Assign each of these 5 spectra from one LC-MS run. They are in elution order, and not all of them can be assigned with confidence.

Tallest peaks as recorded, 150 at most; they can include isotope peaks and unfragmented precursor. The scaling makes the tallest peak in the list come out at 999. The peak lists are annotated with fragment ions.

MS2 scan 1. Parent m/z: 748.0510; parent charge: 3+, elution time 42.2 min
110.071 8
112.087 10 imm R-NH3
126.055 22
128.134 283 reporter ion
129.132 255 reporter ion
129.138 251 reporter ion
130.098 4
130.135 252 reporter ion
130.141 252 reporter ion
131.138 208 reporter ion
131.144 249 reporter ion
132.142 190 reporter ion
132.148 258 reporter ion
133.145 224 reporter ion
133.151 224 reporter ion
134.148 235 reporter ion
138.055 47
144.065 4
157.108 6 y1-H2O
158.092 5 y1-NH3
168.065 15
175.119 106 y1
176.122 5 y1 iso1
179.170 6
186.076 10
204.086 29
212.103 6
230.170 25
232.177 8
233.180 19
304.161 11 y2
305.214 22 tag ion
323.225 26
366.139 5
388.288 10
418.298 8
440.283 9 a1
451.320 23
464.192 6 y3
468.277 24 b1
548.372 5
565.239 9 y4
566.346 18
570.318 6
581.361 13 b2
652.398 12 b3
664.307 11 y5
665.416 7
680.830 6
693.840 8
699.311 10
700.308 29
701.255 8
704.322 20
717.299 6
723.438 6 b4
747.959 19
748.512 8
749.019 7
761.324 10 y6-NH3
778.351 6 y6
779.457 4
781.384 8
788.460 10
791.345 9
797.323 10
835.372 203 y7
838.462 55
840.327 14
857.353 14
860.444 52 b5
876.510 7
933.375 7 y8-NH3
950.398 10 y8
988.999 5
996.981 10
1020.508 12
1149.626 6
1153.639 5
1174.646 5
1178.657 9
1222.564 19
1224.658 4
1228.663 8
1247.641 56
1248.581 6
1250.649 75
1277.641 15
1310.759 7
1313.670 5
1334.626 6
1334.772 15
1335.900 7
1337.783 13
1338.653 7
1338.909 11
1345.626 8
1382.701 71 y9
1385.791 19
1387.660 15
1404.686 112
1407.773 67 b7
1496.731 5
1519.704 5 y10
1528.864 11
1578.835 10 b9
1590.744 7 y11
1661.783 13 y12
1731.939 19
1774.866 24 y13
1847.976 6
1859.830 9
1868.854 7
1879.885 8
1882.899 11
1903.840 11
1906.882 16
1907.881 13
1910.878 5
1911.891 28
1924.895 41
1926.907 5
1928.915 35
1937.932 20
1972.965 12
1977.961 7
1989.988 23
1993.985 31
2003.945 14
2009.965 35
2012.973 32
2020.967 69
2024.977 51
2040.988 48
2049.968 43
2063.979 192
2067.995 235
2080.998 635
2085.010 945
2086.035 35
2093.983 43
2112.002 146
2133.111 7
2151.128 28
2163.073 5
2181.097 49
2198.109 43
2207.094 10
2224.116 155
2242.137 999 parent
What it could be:
  (+304.21)-YLAADK(+304.21)DGNVTC(+57.02)ER and a sodium ion in place of a proton (+21.982 Da), position not fixed by the fragments (likely, 75%)
Precursor neutral mass: 2241.131 Da

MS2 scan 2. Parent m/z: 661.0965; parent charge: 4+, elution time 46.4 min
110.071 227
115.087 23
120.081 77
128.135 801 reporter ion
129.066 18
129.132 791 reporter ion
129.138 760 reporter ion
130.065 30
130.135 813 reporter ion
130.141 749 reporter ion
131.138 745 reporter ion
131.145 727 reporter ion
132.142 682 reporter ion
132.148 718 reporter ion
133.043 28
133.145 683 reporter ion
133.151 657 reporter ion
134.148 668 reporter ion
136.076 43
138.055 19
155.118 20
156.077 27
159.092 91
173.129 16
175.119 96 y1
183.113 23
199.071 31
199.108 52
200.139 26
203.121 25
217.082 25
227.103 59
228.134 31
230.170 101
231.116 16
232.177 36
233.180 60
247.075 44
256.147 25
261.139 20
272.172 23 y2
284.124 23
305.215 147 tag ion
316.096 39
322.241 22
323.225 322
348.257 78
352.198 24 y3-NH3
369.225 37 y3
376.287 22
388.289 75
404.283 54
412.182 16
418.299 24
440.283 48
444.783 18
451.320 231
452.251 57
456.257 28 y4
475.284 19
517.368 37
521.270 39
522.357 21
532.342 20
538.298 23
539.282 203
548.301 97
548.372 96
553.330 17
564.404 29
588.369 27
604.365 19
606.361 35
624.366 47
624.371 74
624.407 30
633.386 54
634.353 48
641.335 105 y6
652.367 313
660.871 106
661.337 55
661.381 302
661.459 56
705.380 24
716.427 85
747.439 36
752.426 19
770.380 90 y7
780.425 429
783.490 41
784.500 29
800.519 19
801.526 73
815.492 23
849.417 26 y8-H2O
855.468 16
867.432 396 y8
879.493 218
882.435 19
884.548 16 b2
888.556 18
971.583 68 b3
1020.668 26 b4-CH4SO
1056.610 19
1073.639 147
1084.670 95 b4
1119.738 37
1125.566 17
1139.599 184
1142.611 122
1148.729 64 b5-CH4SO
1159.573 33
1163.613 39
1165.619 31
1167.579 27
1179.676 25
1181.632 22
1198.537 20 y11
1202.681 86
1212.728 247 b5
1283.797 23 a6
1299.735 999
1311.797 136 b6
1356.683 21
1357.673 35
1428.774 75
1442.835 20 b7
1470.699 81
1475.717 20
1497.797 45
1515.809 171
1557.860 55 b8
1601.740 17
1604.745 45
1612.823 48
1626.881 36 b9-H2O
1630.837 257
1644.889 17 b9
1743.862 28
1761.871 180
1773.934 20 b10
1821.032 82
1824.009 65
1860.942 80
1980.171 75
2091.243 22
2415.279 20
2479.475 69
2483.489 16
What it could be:
  (+304.21)-K(+304.21)M(+15.99)SLQVMDSEPEGQSPPR isolated at M+1 (confident, 99%)
Modified residues: a TMTpro tag on the N-terminus, a TMTpro tag on K1 and oxidation on M2
Protein's organism: Rattus norvegicus
Precursor neutral mass: 2640.357 Da (M+1 peak)

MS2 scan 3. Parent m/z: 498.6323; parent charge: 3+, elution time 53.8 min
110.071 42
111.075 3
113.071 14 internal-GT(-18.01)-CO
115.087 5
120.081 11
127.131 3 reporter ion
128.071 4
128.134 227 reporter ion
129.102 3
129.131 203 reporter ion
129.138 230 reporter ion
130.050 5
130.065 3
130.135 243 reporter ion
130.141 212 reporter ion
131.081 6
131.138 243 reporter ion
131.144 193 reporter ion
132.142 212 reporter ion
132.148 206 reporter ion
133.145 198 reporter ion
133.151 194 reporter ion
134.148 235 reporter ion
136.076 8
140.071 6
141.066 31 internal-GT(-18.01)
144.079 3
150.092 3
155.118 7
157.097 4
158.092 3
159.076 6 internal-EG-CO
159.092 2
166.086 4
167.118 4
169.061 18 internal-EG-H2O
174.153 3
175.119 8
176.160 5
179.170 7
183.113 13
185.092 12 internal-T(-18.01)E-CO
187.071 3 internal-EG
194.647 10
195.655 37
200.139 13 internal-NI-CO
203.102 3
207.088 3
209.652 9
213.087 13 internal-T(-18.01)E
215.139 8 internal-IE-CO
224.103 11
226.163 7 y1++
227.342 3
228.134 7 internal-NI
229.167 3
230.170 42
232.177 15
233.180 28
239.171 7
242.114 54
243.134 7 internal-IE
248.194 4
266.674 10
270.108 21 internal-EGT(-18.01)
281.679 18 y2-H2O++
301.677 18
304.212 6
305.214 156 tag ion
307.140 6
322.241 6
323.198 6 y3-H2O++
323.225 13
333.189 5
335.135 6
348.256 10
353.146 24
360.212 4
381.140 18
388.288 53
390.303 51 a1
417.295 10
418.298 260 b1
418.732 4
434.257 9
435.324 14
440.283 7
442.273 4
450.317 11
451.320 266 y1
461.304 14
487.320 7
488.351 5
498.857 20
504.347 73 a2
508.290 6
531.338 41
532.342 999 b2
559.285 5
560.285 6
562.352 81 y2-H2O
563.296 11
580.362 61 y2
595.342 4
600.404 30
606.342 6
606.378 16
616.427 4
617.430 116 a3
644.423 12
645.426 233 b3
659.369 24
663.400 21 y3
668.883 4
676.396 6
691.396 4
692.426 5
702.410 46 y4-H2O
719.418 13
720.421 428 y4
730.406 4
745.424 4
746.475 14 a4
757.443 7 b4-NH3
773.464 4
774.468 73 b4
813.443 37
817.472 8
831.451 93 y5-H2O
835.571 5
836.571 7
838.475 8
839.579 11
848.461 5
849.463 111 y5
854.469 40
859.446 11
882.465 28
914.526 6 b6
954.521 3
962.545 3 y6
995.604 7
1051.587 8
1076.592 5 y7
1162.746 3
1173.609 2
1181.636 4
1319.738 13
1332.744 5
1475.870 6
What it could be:
  (+304.21)-LNIEGT(-18.01)EK(+304.21) (probable, 85%)
Modified residues: a TMTpro tag on the N-terminus, dehydration on T6 and a TMTpro tag on K8
Mass error: +0.3 ppm
Precursor neutral mass: 1492.875 Da

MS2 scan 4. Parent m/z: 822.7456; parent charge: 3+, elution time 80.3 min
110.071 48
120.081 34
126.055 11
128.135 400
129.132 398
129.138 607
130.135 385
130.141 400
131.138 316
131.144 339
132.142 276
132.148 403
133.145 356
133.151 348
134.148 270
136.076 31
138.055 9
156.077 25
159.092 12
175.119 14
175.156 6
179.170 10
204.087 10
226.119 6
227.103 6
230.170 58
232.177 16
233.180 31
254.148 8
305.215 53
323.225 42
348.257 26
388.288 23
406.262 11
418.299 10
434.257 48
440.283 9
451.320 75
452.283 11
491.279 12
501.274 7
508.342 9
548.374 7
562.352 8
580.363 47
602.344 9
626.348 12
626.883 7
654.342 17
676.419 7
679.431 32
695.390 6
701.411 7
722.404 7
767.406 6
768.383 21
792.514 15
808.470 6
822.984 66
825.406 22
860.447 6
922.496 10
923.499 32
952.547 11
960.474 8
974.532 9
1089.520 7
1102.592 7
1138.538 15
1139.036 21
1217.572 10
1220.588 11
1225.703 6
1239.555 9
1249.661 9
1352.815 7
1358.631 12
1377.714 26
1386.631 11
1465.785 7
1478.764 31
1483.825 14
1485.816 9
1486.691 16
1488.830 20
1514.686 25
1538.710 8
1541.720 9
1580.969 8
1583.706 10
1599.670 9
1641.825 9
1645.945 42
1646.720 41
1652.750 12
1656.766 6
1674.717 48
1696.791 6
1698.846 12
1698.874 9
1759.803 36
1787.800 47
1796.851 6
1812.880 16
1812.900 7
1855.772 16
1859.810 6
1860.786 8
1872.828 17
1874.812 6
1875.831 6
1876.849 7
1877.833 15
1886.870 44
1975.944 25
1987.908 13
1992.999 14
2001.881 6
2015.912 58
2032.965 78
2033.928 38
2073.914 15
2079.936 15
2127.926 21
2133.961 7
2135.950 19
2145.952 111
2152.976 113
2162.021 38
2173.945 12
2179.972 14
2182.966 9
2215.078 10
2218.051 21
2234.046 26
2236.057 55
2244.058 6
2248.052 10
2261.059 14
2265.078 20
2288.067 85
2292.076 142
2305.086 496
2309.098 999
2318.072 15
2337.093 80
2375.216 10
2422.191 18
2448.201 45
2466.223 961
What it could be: no reliable match
Precursor neutral mass: 2465.215 Da

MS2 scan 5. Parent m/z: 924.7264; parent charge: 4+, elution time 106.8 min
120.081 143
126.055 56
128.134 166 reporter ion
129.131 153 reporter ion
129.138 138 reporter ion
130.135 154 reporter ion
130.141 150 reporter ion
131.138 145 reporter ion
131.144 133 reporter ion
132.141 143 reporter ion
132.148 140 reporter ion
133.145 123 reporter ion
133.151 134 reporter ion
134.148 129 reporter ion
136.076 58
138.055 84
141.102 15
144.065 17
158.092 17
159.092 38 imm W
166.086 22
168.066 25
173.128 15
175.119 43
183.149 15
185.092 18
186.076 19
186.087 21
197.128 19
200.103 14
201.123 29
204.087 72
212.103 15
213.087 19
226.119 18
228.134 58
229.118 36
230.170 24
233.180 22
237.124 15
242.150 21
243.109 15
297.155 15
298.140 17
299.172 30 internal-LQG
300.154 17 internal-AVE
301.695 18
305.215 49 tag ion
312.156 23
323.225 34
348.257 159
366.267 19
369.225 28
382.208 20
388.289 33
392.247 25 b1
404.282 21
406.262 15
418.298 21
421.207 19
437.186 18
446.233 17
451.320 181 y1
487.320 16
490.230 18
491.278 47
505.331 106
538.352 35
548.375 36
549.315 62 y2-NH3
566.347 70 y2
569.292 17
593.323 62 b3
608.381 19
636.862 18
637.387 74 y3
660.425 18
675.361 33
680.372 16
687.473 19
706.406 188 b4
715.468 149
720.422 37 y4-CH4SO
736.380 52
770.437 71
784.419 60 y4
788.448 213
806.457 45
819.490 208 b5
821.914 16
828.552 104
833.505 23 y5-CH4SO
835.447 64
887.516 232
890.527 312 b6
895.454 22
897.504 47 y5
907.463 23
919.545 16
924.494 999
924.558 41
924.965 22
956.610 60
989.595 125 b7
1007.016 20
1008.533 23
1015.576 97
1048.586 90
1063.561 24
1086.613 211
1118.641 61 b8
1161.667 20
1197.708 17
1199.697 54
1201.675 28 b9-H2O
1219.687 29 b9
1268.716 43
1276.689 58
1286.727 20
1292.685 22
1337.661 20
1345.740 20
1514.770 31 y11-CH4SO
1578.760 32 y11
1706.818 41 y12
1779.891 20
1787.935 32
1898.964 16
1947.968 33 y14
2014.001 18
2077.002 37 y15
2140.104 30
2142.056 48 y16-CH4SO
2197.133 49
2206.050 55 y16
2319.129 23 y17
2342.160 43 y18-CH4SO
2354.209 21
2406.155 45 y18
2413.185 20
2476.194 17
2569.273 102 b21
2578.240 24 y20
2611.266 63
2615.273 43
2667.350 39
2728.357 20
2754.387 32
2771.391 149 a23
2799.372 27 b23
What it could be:
  (+304.21)-SSNLLAVETASLEEQLQGWGEVMLM(+15.99)ADK(+304.21) with a sodium ion in place of a proton (+21.982 Da); the site is not settled (probable, 90%)
Precursor neutral mass: 3694.876 Da

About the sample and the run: Derived from Rattus norvegicus. Young adult (8 weeks) and aged (70 weeks) rats received ethanol or water by gavage every other day ten times, then were tested for spatial memory and behavioral flexibility. Hippocampal proteomes and phosphoproteomes were compared between ethanol- and water-treated rats within each age group using TMTpro multiplexing, with one plex per age group fractionated into many runs. Sample conditions: material: hippocampus; time: aged (70 weeks old at start); tmt mix: ethanol gavage and water gavage rats; fraction: 3. The proteins had been digested by trypsin. The instrument in this experiment was Q Exactive HF.